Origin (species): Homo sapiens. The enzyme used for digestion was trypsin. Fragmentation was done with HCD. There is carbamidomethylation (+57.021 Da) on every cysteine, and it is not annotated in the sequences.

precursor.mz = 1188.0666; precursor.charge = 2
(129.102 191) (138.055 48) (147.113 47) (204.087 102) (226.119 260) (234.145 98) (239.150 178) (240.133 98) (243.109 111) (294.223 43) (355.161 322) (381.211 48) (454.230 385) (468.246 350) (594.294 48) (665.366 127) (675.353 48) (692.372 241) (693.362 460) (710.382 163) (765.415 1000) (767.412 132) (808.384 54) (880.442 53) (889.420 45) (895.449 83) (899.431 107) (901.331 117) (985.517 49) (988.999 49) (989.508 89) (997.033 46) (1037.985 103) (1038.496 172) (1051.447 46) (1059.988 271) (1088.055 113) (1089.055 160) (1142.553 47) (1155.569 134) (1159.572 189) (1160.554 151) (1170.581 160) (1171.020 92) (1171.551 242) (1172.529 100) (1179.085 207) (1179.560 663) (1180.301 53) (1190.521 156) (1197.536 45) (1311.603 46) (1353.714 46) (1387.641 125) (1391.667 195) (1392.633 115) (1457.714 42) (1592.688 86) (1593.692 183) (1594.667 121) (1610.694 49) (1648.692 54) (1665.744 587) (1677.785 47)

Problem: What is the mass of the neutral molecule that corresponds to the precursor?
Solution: It comes to 2374.119 Da, via (m/z − 1.00728) × 2.

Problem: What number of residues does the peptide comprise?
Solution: Peptide length = 21 residues.

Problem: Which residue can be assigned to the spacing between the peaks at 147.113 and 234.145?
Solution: The spacing comes out at 87.032. That corresponds to serine (S), residue mass 87.032.

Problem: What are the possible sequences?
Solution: QKPQEVPQENGMEDPSISFSK (99%)

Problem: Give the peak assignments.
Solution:
y1-18 129.102
y1 147.113
int PQ 226.119
y2 234.145
b2-18 239.150
b2-17 240.133
int PQE 355.161
y3 381.211
int PQEV 454.230
y4 468.246
b5-17 594.294
b6-18 692.372
b6-17 693.362
b6 710.382
y7 765.415
y8 880.442
y19^2 1059.988
precursor-17^2 1179.560
y11 1197.536
y12 1311.603
b14-18 1592.688
b14-17 1593.692
b14 1610.694
y15 1665.744

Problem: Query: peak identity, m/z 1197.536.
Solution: The signal at m/z 1197.536 corresponds to y11, namely the last 11 residues (GMEDPSISFSK), charge 1+.

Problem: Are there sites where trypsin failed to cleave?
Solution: The peptide contains none.